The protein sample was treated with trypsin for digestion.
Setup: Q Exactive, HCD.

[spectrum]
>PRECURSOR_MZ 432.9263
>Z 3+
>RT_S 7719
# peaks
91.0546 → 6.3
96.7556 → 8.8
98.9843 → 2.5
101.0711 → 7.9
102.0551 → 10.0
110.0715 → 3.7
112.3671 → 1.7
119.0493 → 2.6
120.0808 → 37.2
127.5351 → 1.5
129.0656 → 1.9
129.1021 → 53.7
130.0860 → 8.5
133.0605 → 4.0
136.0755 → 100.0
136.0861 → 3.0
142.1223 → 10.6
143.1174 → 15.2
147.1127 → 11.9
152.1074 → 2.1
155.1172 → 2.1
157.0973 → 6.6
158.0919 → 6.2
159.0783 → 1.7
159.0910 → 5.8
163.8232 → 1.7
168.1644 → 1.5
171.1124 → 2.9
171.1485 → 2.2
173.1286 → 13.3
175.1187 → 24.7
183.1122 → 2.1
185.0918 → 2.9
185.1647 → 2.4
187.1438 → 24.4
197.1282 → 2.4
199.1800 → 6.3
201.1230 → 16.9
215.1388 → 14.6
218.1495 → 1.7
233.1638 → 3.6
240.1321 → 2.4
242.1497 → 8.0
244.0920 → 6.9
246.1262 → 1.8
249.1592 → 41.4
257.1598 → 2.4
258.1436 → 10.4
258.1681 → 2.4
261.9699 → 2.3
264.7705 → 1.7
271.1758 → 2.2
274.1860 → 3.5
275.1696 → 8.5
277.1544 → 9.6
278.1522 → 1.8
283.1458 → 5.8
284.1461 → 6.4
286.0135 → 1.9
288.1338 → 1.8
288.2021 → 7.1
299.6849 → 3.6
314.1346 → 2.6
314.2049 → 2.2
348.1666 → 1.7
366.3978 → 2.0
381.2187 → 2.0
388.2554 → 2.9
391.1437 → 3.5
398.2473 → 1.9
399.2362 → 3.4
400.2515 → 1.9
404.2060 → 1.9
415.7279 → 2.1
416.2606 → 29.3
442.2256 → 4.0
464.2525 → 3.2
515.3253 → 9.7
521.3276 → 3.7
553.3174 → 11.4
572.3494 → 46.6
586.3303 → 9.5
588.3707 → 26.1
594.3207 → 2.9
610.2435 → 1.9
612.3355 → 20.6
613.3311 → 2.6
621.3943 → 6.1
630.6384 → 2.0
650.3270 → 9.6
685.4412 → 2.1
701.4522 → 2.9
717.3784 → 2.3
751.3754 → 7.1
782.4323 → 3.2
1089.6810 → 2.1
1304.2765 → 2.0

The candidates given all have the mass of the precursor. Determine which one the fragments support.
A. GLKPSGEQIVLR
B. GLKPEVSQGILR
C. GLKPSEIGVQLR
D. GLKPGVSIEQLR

C
Tally of matched b and y ions: 4 for A, 3 for B, 10 for C and 4 for D.

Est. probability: 0.99
Labelled peaks: {"Imm-Q": 101.0711, "Imm-E": 102.0551, "a2": 143.1174, "y1-NH3": 158.0919, "b2": 171.1124, "y1": 175.1187, "b5++": 242.1497, "y4++": 258.1681, "y2-NH3": 271.1758, "y2": 288.2021, "int(PSE)": 314.1346, "y3-H2O": 398.2473, "y3-NH3": 399.2362, "y3": 416.2606, "int(KPSE)": 442.2256, "y4": 515.3253, "b11-NH3++": 553.3174, "y5": 572.3494, "b6-H2O": 594.3207, "b6": 612.3355, "b8": 782.4323}